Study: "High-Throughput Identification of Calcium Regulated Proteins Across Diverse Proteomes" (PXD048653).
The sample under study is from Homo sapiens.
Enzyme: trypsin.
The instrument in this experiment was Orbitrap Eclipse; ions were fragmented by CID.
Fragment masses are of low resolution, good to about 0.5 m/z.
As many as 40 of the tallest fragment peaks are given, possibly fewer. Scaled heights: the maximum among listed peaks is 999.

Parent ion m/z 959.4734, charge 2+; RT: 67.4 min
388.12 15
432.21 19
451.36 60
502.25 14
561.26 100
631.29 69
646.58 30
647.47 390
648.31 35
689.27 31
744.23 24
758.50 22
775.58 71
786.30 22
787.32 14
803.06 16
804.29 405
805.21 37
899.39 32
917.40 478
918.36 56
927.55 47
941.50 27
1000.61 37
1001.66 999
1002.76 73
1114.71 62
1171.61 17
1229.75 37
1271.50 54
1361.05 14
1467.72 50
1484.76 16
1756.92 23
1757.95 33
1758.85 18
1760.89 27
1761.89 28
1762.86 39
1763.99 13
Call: [Acetyl]-MEEEQDLPEQPVK[TMTpro]
Assignment confidence: very strong, 99%
Modified residues: acetylation on the N-terminus and a TMTpro tag on K13
Elemental formula: C76[13C]7H133N17[15N]2O30S
Mass error: -2.1 ppm
Matched intensity: 86%
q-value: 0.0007
Protein match: Protein phosphatase EYA3 (EYA3, Q99504)
Measured neutral mass: 1916.932 Da
Fragment assignments:
432.21,b3
451.36,y1
561.26,b4
647.47,y3
648.31,y3+i
689.27,b5
744.23,y10²⁺
758.50,y4-NH3
775.58,y4
786.30,b6-H2O
804.29,b6
805.21,b6+i
899.39,b7-H2O
917.40,b7
918.36,b7+i
1001.66,y6
1002.76,y6+i
1114.71,y7
1229.75,y8
1271.50,b10
1467.72,b12